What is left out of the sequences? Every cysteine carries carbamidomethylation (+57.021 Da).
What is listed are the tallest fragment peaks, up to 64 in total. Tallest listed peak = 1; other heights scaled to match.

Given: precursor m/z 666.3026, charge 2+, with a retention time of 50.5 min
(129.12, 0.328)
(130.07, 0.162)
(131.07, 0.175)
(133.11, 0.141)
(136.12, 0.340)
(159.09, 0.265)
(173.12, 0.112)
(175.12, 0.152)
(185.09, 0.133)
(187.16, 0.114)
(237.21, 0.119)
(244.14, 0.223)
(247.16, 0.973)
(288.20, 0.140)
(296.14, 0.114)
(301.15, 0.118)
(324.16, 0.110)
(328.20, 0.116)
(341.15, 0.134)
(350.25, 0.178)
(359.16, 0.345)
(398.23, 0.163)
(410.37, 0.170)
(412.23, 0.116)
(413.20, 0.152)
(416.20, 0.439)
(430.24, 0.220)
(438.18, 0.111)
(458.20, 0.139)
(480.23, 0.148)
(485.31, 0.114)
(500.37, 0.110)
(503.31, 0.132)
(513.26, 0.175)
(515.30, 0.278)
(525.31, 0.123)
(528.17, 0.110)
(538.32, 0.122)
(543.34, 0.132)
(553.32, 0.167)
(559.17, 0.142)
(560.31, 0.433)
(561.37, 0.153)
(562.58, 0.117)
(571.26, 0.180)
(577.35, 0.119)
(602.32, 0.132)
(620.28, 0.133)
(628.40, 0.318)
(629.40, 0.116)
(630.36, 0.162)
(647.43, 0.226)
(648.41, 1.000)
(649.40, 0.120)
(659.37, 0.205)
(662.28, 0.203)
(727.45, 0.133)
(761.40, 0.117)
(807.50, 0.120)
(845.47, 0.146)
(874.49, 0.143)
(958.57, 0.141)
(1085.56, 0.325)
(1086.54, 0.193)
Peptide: AGDDVLVHYDPM
Conf.: 99%
Also possible: nothing close
Formula: C58H86N14O20S
Monoisotopic mass: 1330.5864 Da
Precursor error: +3.2 ppm
Matched intensity: 36%
Backbone bonds with an ion: 8 of 11
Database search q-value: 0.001
From protein: 3-methylcrotonyl-CoA carboxylase, putative (Tb08.10K10.840, Q57YQ4)
Taxon: Trypanosoma brucei
Precursor neutral mass: 1330.591 Da
Order taken from the database: A1-G2, Y9-D10, P11-M12
Marked peaks: 247.16 -> y2, 525.31 -> y4, 662.28 -> y5, 761.40 -> y6, 874.49 -> y7, 602.32 -> y10^2+, 129.12 -> b2, 244.14 -> b3, 359.16 -> b4, 458.20 -> b5, 571.26 -> b6, 807.50 -> b8, 1085.56 -> b10, 341.15 -> b4-H2O, 553.32 -> b6-H2O, 430.24 -> a5, 543.34 -> a6 or b10^2+, 136.12 -> Y immonium, 1086.54 -> b10 iso1

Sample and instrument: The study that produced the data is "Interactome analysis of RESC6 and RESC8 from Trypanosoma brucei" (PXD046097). Species sampled: Trypanosoma brucei. Experimental condition: strain: procyclic form 29-13; material: mitochondrial extract; extract: streptavidin pulldown of biotinylated proteins; genotype: parental (no TurboID). Proteins were subjected to digestion with trypsin. Mass spectrometer Orbitrap Fusion Lumos, fragmentation HCD. Fragment masses are of low resolution, good to about 0.5 m/z.